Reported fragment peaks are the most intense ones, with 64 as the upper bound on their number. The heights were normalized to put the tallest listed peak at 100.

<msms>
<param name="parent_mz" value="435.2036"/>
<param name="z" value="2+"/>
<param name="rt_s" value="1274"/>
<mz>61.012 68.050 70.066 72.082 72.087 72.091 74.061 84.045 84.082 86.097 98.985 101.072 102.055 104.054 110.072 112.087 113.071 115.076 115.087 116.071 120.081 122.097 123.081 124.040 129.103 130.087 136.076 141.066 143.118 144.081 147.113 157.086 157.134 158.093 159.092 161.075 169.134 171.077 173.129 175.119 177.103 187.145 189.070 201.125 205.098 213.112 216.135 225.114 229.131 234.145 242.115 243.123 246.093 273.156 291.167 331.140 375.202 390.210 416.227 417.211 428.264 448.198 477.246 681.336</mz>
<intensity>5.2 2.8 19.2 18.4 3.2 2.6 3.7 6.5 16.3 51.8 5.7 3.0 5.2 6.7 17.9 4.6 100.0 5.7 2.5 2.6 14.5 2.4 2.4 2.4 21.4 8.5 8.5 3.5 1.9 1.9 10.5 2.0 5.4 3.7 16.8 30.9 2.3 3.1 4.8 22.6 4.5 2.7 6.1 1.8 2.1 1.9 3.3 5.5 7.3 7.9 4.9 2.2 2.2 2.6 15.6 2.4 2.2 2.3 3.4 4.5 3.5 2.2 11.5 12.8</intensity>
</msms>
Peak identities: {"y_1": 147.113, "y_2": 234.145, "y_3": 291.167, "y_4": 477.246, "y_6": 681.336, "b_2": 189.070, "b_3": 246.093, "y_1-H2O": 129.103, "y_1-NH3": 130.087, "y_2-H2O": 216.135, "y_3-H2O": 273.156, "a_2": 161.075, "int WGS": 331.140, "int GFWG": 448.198, "Imm-K-NH3": 84.082, "Imm-M": 104.054, "Imm-F": 120.081, "Imm-W": 159.092}
Leading candidate: GMGFWGSK
Estimated confidence: firm, 99%
Monoisotopic mass: 868.3902 Da
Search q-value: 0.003
Protein: Tetracenomycin polyketide synthesis 8-O-methyl transferase TcmO (tcmO, A0A0K2GC41)
Observed mass: 868.393 Da

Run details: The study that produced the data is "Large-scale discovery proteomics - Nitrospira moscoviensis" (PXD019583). The analysed material came from Nitrospira moscoviensis. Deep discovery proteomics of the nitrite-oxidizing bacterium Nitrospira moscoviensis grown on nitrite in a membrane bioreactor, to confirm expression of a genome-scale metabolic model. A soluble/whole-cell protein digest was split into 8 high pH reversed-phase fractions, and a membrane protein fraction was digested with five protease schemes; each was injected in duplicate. Sample details: strain: M-1; genome: NZ_CP011801.1; material: cells; medium: NOB mineral salts medium with nitrite; setting: membrane bioreactor, steady state; extract: membrane protein fraction (DDM solubilised). Proteins were digested with trypsin. Note that the instrument was Q Exactive.